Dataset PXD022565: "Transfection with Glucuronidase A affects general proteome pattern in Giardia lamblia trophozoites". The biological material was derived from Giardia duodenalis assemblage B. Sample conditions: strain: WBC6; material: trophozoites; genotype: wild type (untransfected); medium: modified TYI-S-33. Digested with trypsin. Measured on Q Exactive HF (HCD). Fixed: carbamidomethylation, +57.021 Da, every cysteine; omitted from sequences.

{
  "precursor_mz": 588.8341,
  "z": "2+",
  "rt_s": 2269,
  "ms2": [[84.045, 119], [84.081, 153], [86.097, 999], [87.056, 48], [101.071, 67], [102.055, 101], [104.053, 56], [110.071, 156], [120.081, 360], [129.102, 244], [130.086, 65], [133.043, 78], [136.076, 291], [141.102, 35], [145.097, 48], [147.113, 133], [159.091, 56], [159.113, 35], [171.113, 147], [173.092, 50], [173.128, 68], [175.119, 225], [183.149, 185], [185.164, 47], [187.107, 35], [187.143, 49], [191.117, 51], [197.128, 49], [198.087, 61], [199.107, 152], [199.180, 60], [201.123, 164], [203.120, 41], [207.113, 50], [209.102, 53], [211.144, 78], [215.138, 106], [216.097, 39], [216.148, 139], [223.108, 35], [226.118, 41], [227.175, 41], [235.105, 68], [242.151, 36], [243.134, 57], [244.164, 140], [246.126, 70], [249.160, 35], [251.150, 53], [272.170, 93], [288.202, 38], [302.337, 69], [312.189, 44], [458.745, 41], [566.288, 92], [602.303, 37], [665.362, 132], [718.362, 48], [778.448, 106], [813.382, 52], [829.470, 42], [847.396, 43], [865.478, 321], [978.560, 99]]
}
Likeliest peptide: TPISLVVYER
Probability correct: 99%
Modified residues: none | Formula: C54H89N13O16 | Precursor mass error: -1.2 ppm | Intensity explained: 42% | Measured neutral mass: 1175.654 Da | Order not fixed by the main ion series: T1-P2, V7-E9
Fragment annotation: 175.119 -> y_1, 566.288 -> y_4, 665.362 -> y_5, 778.448 -> y_6, 865.478 -> y_7, 978.560 -> y_8, 199.107 -> b_2, 312.189 -> b_3, 171.113 -> a_2, 84.045 -> immonium E-18, 86.097 -> immonium L/I, 102.055 -> immonium E, 136.076 -> immonium Y